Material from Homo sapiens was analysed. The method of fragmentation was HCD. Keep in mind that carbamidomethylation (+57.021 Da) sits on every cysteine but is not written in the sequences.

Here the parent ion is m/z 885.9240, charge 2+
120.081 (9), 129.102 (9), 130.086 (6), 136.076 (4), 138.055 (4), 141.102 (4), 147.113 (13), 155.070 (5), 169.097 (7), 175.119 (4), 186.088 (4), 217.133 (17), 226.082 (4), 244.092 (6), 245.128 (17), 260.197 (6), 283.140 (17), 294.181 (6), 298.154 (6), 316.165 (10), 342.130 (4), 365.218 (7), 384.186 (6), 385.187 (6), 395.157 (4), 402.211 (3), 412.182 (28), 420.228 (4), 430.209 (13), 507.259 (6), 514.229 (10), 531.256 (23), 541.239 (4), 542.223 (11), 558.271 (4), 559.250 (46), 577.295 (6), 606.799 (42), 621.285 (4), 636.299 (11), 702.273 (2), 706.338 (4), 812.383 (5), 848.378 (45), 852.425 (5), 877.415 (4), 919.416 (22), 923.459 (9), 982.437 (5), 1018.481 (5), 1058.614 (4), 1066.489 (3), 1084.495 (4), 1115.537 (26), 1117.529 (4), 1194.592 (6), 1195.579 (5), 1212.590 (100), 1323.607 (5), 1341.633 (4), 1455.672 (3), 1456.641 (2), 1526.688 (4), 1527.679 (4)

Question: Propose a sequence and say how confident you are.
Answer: FPANEPPVAPDESCLK
Reliability: high

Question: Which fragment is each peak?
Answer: 1212.59 y11, 559.25 b5, 848.38 y7, 606.80 y11 2+, 412.18 PANE internal, 1115.54 y10, 531.26 a5, 919.42 y8, 245.13 b2, 217.13 a2, 283.14 PAN internal, 147.11 y1, 430.21 b4, 542.22 b5-NH3, 636.30 y5, 316.17 b3, 120.08 immonium F, 129.10 y1-H2O, 923.46 b9, 169.10 PA internal, 365.22 PPVA internal, 1194.59 y11-H2O, 260.20 y2, 130.09 y1-NH3, 507.26 y4, 577.30 PPVAPD internal, 244.09 NE internal, 294.18 PPV internal, 298.15 b3-H2O, 812.38 y15 2+, 1018.48 y9, 852.43 b8, 1323.61 y12-H2O, 1117.53 b11-H2O, 541.24 b5-H2O, 226.08 NE-H2O internal, 141.10 PA-CO internal, 342.13 PDE internal, 877.42 prec-NH3 2+, 420.23 y3, 186.09 AN internal, 558.27 y10 2+, 1341.63 y12, 1455.67 y13, 402.21 a4, 702.27 PDESCL internal

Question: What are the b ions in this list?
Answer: b2, b3, b4, b5, b8 and b9.

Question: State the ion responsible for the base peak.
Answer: Identity of m/z 1212.590: y11 - the last 11 residues (PPVAPDESCLK), charge 1+.

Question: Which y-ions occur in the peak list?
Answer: y1, y2, y3, y4, y5, y7, y8, y9, y10, y11, y12, y13 and y15.

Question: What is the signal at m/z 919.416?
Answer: m/z 919.416 is assigned as y8, that is, the last 8 residues (APDESCLK), charge 1+.